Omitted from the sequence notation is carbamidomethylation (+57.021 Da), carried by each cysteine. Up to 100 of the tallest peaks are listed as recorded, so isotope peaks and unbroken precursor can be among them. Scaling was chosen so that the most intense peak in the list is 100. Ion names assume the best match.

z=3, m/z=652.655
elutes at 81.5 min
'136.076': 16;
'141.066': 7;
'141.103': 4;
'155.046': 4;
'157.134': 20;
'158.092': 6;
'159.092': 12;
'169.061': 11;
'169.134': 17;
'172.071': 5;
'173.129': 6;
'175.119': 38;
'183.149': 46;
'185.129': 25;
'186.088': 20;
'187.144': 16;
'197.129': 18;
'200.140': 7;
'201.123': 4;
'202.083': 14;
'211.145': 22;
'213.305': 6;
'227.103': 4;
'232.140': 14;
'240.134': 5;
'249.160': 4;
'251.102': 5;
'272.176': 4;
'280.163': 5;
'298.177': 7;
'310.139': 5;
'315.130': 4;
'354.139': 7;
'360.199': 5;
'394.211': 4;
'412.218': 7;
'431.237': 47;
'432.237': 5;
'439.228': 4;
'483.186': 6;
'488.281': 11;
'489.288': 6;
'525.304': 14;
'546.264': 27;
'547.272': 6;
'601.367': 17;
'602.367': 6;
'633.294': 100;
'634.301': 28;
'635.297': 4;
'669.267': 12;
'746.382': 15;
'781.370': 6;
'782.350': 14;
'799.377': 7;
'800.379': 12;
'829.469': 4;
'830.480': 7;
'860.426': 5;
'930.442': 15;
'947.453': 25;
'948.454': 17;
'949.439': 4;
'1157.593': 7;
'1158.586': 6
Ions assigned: 175.119 is y1 +R; 232.140 is y2 +G; 360.199 is y3 +Q; 431.237 is y4 +A; 546.264 is y5 +D; 633.294 is y6 +S; 746.382 is y7 +L; 860.426 is y8 +N; 947.453 is y9 +S; 1157.593 is y11 +PL; 186.088 is b2 +AN; 799.377 is b7; 169.061 is b2-NH3; 354.139 is b4-NH3; 483.186 is b5-NH3; 669.267 is b6-NH3; 781.370 is b7-H2O; 782.350 is b7-NH3; 158.092 is a2; 172.071 is internal-NG; 173.129 is internal-LS-CO; 183.149 is internal-LP-CO; 201.123 is internal-LS; 202.083 is internal-SN; 211.145 is internal-LP; 298.177 is internal-PLS; 315.130 is internal-GQE; 412.218 is internal-PLSN; 525.304 is internal-PLSNL; 159.092 is imm. W; 432.237 is y4 M+1; 547.272 is y5 M+1; 634.301 is y6 M+1; 948.454 is y9 M+1; 1158.586 is y11 M+1
Best candidate: ANGQEWLPLSNLSDAQGR - 99%
Theoretical neutral mass: 1954.9497 Da; Matched intensity: 68%; Measured neutral mass: 1954.943 Da

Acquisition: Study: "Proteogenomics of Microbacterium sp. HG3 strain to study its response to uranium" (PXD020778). The sample was taken from Microbacterium sp. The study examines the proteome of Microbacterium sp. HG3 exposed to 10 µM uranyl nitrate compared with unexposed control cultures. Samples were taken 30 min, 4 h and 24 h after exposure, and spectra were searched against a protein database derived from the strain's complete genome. Experimental condition: strain: HG3. The enzyme used for digestion was trypsin. The measurements were made on Q Exactive HF.